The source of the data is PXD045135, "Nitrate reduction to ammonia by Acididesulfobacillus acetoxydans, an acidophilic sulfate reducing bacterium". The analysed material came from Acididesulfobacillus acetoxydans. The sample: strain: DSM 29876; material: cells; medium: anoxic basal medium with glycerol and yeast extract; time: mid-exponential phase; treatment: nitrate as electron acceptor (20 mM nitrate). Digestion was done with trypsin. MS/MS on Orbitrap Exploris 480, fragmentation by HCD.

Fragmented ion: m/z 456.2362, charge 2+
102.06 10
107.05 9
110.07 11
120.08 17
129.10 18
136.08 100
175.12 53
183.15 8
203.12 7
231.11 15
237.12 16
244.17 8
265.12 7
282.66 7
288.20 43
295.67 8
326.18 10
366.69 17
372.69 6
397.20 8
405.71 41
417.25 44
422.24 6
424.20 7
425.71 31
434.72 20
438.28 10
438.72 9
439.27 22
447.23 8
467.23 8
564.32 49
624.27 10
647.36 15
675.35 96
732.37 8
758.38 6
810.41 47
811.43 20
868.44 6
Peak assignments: 175.12 = y1+ | 288.20 = y2+ | 417.25 = y3+ | 564.32 = y4+ | 282.66 = y4++ | 647.36 = y5+ | 810.41 = y6+ | 405.71 = y6++ | 265.12 = b2+ | 624.27 = b5+ | 397.20 = y6-NH3++ | 237.12 = a2+ | 447.23 = prec-H2O++ | 231.11 = int T[Dehydrated]F | 102.06 = immonium E | 120.08 = immonium F | 136.08 = immonium Y
Peptide call: TYT[Dehydrated]FELR, high, 90%
Bond coverage: 6 of 6
Source protein: Heme-binding protein A (DEACI_0294, A0A8S0W1P5)
Position in protein: 123-129
Order not shown by the fragments: none